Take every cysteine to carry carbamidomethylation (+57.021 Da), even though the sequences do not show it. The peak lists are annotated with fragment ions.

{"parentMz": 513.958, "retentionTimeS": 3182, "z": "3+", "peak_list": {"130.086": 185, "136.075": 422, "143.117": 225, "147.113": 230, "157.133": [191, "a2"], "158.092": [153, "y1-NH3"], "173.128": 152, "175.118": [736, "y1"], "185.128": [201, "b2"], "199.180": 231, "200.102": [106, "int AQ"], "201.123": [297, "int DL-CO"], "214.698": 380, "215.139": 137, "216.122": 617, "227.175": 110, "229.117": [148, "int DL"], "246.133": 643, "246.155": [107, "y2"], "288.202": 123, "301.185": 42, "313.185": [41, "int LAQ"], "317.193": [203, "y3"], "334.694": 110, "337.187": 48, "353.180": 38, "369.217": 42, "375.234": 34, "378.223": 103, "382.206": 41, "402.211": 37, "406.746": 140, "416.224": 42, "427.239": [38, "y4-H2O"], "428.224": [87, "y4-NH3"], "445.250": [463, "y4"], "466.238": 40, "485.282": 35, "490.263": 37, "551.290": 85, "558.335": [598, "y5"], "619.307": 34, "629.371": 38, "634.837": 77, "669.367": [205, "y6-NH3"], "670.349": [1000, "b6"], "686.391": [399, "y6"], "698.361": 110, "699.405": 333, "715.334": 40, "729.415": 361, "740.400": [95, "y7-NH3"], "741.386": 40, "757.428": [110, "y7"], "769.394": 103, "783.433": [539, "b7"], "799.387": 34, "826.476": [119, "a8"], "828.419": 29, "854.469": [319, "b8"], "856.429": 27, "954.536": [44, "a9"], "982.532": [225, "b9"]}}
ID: ALRDVDLAQLQAAR - high
Chemical formula: C65H114N22O21
Calculated monoisotopic mass: 1538.8529 Da
Backbone bonds with an ion: 9 of 13
Order not fixed by the main ion series: A1-L2, R3-D6

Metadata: The enzyme used for digestion was trypsin. The instrument was Q Exactive.